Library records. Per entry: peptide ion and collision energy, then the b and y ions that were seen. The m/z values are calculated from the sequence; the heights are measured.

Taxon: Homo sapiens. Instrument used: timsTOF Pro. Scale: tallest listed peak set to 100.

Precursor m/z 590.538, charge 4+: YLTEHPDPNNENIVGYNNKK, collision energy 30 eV
[277.155,27] = b2
[411.727,84] = y7++
[477.222,39] = b8++
[503.294,75] = y4
[534.243,77] = b9++
[646.833,26] = y11++
[655.786,70] = b11++
[666.357,53] = y5
[723.378,100] = y6
[741.357,34] = b6
[752.381,52] = y13++
[822.447,40] = y7
[856.384,34] = b7
[858.421,50] = y15++
[935.531,31] = y8
[953.436,53] = b8
[1067.479,33] = b9
[1181.522,39] = b10

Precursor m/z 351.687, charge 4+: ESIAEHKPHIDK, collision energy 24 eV
[262.140,41] = y2
[375.224,50] = y3
[437.748,100] = y7++
[609.336,36] = y5
[737.430,45] = y6
[1003.532,60] = y8

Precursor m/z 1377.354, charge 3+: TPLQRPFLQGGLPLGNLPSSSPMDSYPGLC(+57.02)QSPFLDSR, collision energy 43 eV
[262.151,100] = y2
[734.383,52] = y6
[770.367,33] = y13++
[845.475,41] = b16++
[902.017,55] = b17++
[949.474,59] = y8
[1072.475,36] = y19++
[1164.517,46] = y21++
[1308.742,22] = b12
[1376.663,21] = y12
[1377.700,72] = b26++

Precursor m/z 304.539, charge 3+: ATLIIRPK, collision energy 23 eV
[244.166,61] = y2
[400.267,30] = y3
[513.351,100] = y4
[626.435,55] = y5
[739.519,25] = y6

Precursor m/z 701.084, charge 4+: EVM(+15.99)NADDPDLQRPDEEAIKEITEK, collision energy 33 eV
[490.287,83] = y4
[561.234,43] = b5
[595.319,54] = y10++
[619.330,88] = y5
[747.425,54] = y6
[779.410,95] = y13++
[957.494,99] = y16++
[1006.021,100] = y17++
[1063.534,63] = y18++
[1121.048,57] = y19++
[1189.631,64] = y10

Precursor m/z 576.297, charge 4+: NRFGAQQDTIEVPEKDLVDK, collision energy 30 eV
[262.140,32] = y2
[271.151,32] = b2
[337.672,52] = b6++
[361.208,22] = y3
[418.220,26] = b3
[459.215,82] = b8++
[472.258,31] = y8++
[474.292,68] = y4
[475.241,22] = b4
[521.793,32] = y9++
[546.278,100] = b5
[586.314,23] = y10++
[589.319,45] = y5
[630.802,37] = b11++
[642.856,51] = y11++
[674.337,27] = b6
[693.380,35] = y12++
[717.414,40] = y6
[750.893,63] = y13++
[802.395,31] = b7
[814.923,31] = y14++
[846.457,17] = y7
[917.422,46] = b8
[943.509,48] = y8
[1018.470,11] = b9
[1042.578,18] = y9
[1171.620,23] = y10

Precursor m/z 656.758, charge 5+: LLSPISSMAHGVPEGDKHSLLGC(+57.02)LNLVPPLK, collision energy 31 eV
[227.175,38] = b2
[357.250,45] = y3
[454.302,100] = y4
[553.371,43] = y5
[666.455,36] = y6
[780.498,30] = y7
[972.486,46] = b19++

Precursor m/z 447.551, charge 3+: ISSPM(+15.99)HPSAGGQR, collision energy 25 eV
[405.204,64] = y8++
[417.220,42] = y4
[488.258,26] = y5
[527.248,30] = y10++
[570.764,55] = y11++
[575.290,62] = y6
[583.767,54] = b12++
[614.280,33] = y12++
[672.342,100] = y7
[809.401,32] = y8

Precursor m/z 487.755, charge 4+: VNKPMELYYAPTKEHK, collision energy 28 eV
[284.172,22] = y2
[413.214,19] = y3
[487.259,54] = y8++
[541.309,63] = y4
[568.790,77] = y9++
[570.307,90] = b5
[642.357,51] = y5
[699.349,32] = b6
[704.352,40] = b12++
[739.410,57] = y6
[768.400,45] = b13++
[810.447,100] = y7
[812.433,36] = b7
[973.510,70] = y8
[1136.573,69] = y9
[1138.560,29] = b9
[1249.658,36] = y10

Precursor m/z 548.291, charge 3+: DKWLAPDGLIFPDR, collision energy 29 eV
[387.199,73] = y3
[409.232,58] = y7++
[413.708,81] = b7++
[430.208,52] = b3
[515.272,27] = y9++
[534.267,100] = y4
[543.293,14] = b4
[614.330,27] = b5
[647.351,53] = y5
[817.457,23] = y7
[883.431,70] = b8
[932.484,28] = y8
[996.515,51] = b9
[1213.658,8] = y11

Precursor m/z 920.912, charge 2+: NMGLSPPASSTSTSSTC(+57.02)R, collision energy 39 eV
[303.112,88] = b3
[335.150,26] = y2
[416.196,32] = b4
[503.228,97] = b5
[600.281,83] = b6
[610.261,68] = y5
[711.309,57] = y6
[768.371,13] = b8
[798.341,58] = y7
[986.421,46] = y9
[1073.453,100] = y10
[1241.543,37] = y12
[1338.595,80] = y13
[1425.627,36] = y14

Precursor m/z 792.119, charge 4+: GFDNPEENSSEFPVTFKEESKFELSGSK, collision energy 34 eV
[320.124,94] = b3
[434.167,85] = b4
[491.282,63] = y5
[531.220,100] = b5
[660.262,59] = b6
[758.388,70] = y13++
[767.393,77] = y7
[808.912,68] = y14++
[858.446,35] = y15++
[895.488,34] = y8
[903.348,43] = b8
[906.973,75] = y16++
[980.507,39] = y17++
[982.520,50] = y9
[990.380,39] = b9
[1045.028,59] = y18++
[1111.563,75] = y10
[1206.455,28] = b11
[1240.606,55] = y11
[1515.769,68] = y13
[1616.817,48] = y14

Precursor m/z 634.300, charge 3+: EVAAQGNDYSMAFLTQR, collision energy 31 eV
[229.118,14] = b2
[259.158,14] = y4++
[300.155,13] = b3
[371.193,11] = b4
[404.225,18] = y3
[433.731,12] = y7++
[499.251,14] = b5
[517.309,100] = y4
[556.273,8] = b6
[664.378,42] = y5
[670.315,9] = b7
[735.415,26] = y6
[765.854,7] = y13++
[785.342,18] = b8
[801.372,7] = y14++
[836.891,13] = y15++
[866.455,4] = y7
[948.406,10] = b9
[953.487,13] = y8
[1035.438,10] = b10
[1116.551,12] = y9
[1231.578,4] = y10
[1237.515,10] = b12